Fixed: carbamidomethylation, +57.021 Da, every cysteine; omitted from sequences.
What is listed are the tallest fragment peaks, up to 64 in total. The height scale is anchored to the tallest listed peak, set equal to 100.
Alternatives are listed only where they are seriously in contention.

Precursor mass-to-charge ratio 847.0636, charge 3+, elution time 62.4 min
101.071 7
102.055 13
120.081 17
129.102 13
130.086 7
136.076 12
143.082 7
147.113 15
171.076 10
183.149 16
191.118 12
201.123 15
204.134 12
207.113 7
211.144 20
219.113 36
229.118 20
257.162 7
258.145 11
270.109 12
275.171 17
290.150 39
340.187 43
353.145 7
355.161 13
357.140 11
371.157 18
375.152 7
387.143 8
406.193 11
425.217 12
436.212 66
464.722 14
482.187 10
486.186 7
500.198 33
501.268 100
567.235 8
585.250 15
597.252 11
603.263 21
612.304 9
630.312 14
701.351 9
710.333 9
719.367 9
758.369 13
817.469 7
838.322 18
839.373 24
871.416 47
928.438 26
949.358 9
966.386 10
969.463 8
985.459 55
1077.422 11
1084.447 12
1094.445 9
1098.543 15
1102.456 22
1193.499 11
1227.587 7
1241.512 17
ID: VETGSEPGDTEPLELGGP(+15.99)GAEPEQK (confidence 0.90)
Mass error: +3.2 ppm | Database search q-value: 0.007 | Order not fixed by the main ion series: V1-E2, T3-E6, P7-E11, P12-L13, P22-E23
What each peak is: 501.27 = y_4; 436.21 = y_8(2+); 985.46 = y_10; 871.42 = y_8; 340.19 = internal EPL; 500.20 = internal PGDTE; 928.44 = y_9; 1102.46 = b_11; 603.26 = b_6; 211.14 = internal PL; 229.12 = b_2; 371.16 = internal GSEP; 275.17 = y_2; 183.15 = internal PL-28; 201.12 = a_2; 585.25 = b_6-18; 147.11 = y_1; 1098.54 = y_11; 630.31 = y_5; 464.72 = y_9(2+); 129.10 = y_1-18; 758.37 = y_7; 355.16 = internal PEQ; 102.06 = imm E; 270.11 = internal PGD; 1084.45 = b_11-18; 597.25 = internal PGDTEP; 258.15 = y_2-17; 171.08 = internal GP(+15.99); 701.35 = y_6; 719.37 = y_14(2+); 612.30 = y_5-18; 1227.59 = y_12; 130.09 = y_1-17; 257.16 = y_2-18; 375.15 = internal ETGS; 101.07 = imm Q; 143.08 = internal GP(+15.99)-28

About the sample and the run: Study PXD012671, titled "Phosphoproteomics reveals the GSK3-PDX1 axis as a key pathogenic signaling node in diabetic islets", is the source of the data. Species listed for the study: Homo sapiens and Mus musculus. Sample conditions: material: pancreatic islets. The proteins were cleaved with trypsin. Tandem mass spectra were obtained on Q Exactive by means of HCD fragmentation.